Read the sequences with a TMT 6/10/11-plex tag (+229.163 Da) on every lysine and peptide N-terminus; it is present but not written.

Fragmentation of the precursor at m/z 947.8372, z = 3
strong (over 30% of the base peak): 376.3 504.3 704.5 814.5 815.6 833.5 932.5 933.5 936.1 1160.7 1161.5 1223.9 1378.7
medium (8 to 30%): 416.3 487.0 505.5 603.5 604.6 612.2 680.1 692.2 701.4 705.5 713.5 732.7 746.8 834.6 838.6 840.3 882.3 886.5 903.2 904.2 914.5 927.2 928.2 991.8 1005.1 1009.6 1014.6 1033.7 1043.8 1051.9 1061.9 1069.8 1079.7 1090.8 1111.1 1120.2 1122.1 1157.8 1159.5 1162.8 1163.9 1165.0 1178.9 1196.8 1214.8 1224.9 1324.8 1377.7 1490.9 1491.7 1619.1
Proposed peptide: SVVDAINDNGYLQGSFVETVQK
P(correct): 99%
Modified residues: only the fixed ones
Elemental formula: C120[13C]8H203N29[15N]2O41
Precursor error: -2.3 ppm
Intensity explained: 54%
Bonds covered: 16 of 21
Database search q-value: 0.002
Protein match: Malate dehydrogenase (Mdh1, Q8MQS7)
Protein's organism: Drosophila melanogaster
Order not fixed by the main ion series: S1-V2, V3-A5, N7-N9
Peak labels: 376.3 = y1, 504.3 = y2, 603.5 = y3, 704.5 = y4, 833.5 = y5, 932.5 = y6, 1079.7 = y7, 1223.9 = y9, 1014.6 = y16^2+, 416.3 = b2, 701.4 = b5, 1157.8 = b9, 1214.8 = b10, 1377.7 = b11, 1490.9 = b12, 838.6 = b14^2+, 882.3 = b15^2+, 1005.1 = b17^2+, 1069.8 = b18^2+, 1120.2 = b19^2+, 1111.1 = b19-H2O^2+, 1160.7 = b20-H2O^2+, 814.5 = b6 or y12^2+, 505.5 = y2 M+1, 705.5 = y4 M+1, 834.6 = y5 M+1, 1224.9 = y9 M+1, 1491.7 = b12 M+1

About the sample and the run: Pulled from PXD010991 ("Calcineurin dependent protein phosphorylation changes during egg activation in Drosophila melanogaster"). Biological source: Drosophila melanogaster. Recorded for this sample: material: mature oocytes and activated unfertilized eggs (mixed in TMT set); extract: global proteome (high-pH reversed-phase fractions combined); mixed conditions: control and calcineurin-perturbed germline, oocyte and activated egg. Digestion enzyme: trypsin. Analysis was carried out on Orbitrap Fusion. Fragment masses are of low resolution, good to about 0.5 m/z.